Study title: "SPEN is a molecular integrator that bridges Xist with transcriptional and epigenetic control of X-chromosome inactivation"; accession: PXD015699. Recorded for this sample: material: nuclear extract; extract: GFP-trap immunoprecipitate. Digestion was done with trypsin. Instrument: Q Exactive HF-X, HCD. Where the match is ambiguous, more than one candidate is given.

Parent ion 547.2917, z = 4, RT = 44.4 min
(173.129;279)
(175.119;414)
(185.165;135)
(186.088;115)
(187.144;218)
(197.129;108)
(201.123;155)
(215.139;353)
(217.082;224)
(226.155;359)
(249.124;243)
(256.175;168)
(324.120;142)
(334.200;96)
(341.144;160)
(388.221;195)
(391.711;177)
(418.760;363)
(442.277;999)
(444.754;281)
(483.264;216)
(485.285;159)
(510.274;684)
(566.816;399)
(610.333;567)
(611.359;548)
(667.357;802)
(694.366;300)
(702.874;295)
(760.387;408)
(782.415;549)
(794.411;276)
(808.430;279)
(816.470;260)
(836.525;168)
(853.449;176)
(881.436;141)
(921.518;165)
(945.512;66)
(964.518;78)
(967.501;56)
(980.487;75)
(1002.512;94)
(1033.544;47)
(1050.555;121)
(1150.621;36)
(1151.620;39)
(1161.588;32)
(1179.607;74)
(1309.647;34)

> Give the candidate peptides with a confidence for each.
1. VRVSPQDANSLMANGTLTRR (99%)

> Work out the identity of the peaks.
y(1) = 175.119, y(8)(2+) = 444.754, y(9)(2+) = 510.274, y(10)(2+) = 566.816, y(11)(2+) = 610.333, y(12)(2+) = 667.357, y(13)(2+) = 702.874, y(14)(2+) = 760.387, b(2) = 256.175, b(4) = 442.277, b(6)(2+) = 334.200, b(7) = 782.415, b(7)(2+) = 391.711, b(8) = 853.449, b(9) = 967.501, y(9)-NH3 = 1002.512, y(13)-NH3(2+) = 694.366, int SL-CO = 173.129, int AN = 186.088, int TL-CO = 187.144, int TL-H2O = 197.129, int SL = 201.123, int TL = 215.139, int PQD = 341.144